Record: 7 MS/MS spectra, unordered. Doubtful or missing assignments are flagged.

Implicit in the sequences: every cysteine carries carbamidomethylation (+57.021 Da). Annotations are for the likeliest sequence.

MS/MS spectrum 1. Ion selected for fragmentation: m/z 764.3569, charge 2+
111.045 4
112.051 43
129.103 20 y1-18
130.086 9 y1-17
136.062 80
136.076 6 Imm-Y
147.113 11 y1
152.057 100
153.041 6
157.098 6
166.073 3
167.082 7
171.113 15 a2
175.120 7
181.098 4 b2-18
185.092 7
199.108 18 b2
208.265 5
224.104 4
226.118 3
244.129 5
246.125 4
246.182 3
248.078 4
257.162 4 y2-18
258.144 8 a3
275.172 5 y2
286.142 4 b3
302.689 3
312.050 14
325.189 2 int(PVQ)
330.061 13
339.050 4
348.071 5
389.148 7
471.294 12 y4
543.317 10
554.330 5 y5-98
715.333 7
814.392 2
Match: TPSPTTYQT[Phospho]PVQK, probability 90%

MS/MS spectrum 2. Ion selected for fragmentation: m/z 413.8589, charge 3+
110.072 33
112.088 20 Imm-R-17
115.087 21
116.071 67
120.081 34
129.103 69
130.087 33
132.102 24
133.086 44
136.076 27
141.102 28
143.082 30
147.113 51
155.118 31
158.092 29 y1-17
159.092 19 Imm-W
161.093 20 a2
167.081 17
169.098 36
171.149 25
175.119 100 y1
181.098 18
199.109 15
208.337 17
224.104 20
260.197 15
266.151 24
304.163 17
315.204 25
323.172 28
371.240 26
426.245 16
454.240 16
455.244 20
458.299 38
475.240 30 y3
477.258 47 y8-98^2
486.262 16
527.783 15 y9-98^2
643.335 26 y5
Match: START[Phospho]PAWNR, probability 80% / ST[Phospho]ARTPAWNR, probability 10%
Positional isomers that this scan does not fully resolve.

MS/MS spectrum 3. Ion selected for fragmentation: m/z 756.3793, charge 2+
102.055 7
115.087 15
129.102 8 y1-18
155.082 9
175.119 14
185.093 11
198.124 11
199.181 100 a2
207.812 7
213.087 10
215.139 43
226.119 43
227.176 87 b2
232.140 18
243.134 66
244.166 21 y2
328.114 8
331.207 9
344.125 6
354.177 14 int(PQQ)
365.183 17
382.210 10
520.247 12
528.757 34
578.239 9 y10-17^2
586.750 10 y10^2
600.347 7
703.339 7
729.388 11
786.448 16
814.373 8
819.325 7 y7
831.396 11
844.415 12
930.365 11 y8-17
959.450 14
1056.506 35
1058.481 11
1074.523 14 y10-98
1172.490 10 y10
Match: LIIPQQSSFSS[Phospho]PK, probability 55% / LIIPQQSSFS[Phospho]SPK, probability 10% / LIIPQQSS[Phospho]FSSPK, probability 10% / LIIPQQS[Phospho]SFSSPK, probability 10%
Positional isomers that this scan does not fully resolve.

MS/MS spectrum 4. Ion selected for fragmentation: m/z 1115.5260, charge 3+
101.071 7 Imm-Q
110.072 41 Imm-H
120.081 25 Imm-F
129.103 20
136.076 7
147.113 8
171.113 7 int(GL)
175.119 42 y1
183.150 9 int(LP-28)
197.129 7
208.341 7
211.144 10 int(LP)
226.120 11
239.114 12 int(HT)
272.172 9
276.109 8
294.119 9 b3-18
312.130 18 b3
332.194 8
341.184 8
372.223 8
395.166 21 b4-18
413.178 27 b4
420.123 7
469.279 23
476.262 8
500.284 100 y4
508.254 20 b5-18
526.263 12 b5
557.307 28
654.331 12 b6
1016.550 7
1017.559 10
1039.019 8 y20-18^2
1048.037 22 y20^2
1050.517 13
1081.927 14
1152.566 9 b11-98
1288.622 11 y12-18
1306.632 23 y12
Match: SSHTIQTSINT[Phospho]PPGLSHSLPTSATFSDPLDR, probability 50% / SSHTIQTS[Phospho]INTPPGLSHSLPTSATFSDPLDR, probability 15% / SSHTIQTSINTPPGLSHS[Phospho]LPTSATFSDPLDR, probability 10% / SSHTIQT[Phospho]SINTPPGLSHSLPTSATFSDPLDR, probability 5%
Positional isomers that this scan does not fully resolve.

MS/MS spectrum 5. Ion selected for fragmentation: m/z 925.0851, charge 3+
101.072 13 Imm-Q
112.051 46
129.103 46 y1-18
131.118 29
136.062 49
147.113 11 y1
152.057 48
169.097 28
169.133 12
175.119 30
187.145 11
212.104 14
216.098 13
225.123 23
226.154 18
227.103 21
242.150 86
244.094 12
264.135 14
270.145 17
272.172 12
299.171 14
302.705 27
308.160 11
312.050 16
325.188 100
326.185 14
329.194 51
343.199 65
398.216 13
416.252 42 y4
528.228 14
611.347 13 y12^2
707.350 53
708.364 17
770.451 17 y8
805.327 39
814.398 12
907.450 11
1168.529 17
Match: GSSQDAQS[Phospho]IQDEPEPEPKPASVPATK, probability 25% / GSS[Phospho]QDAQSIQDEPEPEPKPASVPATK, probability 20% / GS[Phospho]SQDAQSIQDEPEPEPKPASVPATK, probability 15%
Positional isomers that this scan does not fully resolve.

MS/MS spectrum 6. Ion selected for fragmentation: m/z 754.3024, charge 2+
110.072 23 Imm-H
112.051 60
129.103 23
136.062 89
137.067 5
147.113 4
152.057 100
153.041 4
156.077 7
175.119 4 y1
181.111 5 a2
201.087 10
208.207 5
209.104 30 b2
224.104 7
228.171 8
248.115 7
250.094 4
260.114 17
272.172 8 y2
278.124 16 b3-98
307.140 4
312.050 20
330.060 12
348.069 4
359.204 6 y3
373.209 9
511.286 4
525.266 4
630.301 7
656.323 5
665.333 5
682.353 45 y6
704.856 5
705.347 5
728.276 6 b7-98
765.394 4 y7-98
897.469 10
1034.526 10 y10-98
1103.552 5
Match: HAS[Phospho]PTAT[Phospho]PPESPR, probability 80% / HAS[Phospho]PT[Phospho]ATPPESPR, probability 20%
Positional isomers that this scan does not fully resolve.

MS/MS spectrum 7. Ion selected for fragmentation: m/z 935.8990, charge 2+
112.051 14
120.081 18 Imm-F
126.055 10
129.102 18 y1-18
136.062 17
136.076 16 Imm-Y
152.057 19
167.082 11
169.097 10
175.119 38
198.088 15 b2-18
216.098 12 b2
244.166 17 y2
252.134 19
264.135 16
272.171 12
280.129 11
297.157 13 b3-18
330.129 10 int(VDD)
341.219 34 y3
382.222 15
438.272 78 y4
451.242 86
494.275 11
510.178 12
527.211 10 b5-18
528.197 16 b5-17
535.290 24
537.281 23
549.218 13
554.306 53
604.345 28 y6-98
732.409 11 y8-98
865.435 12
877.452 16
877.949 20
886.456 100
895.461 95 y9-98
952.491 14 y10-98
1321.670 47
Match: QSVDDFEGYGAPS[Phospho]PPPK, probability 99%

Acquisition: In terms of species, the sample is from Neurospora crassa. The proteins underwent trypsin digestion. Note that the instrument was Q Exactive.